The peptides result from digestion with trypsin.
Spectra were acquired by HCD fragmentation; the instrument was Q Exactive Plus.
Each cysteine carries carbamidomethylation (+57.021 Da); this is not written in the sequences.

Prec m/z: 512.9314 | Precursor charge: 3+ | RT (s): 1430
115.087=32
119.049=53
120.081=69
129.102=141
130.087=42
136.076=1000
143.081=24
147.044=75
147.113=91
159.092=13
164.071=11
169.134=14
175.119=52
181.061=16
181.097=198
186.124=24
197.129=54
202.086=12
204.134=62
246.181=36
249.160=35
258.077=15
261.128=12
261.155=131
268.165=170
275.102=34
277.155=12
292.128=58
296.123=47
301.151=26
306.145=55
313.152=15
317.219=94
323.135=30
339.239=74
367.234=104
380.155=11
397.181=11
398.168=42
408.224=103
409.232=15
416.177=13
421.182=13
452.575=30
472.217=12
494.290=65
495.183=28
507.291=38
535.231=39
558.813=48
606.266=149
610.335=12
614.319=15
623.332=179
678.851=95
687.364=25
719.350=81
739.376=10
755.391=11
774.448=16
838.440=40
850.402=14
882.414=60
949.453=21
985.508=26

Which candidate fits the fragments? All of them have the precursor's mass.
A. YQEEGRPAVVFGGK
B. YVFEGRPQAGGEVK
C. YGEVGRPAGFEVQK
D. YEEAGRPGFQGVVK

The answer is A. Matched b and y ions by option: 11 for A, 3 for B, 2 for C and 4 for D.

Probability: 99%
Annotation:
136.076 imm Y
623.332 y12++
268.165 internal PAV
129.102 y1-H2O
261.155 y3
367.234 internal PAVV
408.224 y4
678.851 y13-NH3++
147.113 y1
120.081 imm F
494.290 y10++
204.134 y2
292.128 b2
558.813 y11++
130.087 y1-NH3
507.291 y5
275.102 b2-NH3
687.364 y13++
186.124 y2-H2O
774.448 y8
472.217 internal EEGR
Probable co-eluting peptide: AAYLANMDR [z=2] - b2 143.081, y1 175.119, b3 306.145, y4 535.231, y5 606.266, y6 719.350, y7 882.414